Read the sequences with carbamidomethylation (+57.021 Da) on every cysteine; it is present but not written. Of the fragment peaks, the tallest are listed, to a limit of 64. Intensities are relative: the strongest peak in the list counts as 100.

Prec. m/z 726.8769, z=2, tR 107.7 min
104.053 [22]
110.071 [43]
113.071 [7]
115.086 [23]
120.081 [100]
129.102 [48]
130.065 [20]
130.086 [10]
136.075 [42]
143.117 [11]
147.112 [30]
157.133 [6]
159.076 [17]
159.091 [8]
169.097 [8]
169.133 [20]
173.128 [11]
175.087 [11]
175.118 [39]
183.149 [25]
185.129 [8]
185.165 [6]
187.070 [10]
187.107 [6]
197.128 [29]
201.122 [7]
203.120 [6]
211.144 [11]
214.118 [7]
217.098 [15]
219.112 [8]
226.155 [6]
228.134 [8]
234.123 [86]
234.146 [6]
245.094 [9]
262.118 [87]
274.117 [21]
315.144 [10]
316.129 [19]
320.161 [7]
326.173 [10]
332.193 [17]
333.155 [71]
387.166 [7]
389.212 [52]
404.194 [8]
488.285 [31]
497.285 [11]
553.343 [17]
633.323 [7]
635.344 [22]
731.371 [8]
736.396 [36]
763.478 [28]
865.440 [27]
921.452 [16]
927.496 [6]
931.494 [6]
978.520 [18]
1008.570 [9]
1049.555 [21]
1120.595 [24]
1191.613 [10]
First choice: NFAAALETFVGGQK [very strong]
Modifications: none
Chemical formula: C66H101N17O20
Calculated monoisotopic mass: 1451.7409 Da
Matched intensity: 57%
Bonds covered: 11 of 13
Protein: SGT1 homolog, MIS12 kinetochore complex assembly cochaperone (SUGT1, A0ABI7YR46)
Neutral mass: 1451.739 Da
Order not shown by the fragments: N1-F2, G12-Q13
Annotation: 120.081 immonium F, 129.102 y1-H2O, 130.086 y1-NH3, 147.112 y1, 157.133 internal AL-CO, 185.129 internal AL, 214.118 internal AAA, 219.112 internal FA, 234.123 a2, 245.094 b2-NH3, 262.118 b2, 315.144 b3-H2O, 316.129 b3-NH3, 332.193 y3, 333.155 b3, 387.166 b4-NH3, 389.212 y4, 404.194 b4, 488.285 y5, 635.344 y6, 736.396 y7, 865.440 y8, 978.520 y9, 1049.555 y10, 1120.595 y11

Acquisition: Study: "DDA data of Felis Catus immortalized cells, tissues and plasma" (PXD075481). Sample source (organism): Felis catus. Recorded for this sample: material: brain tissue; health: healthy. The digesting enzyme was trypsin. Mass spectrometer Q Exactive HF, fragmentation HCD.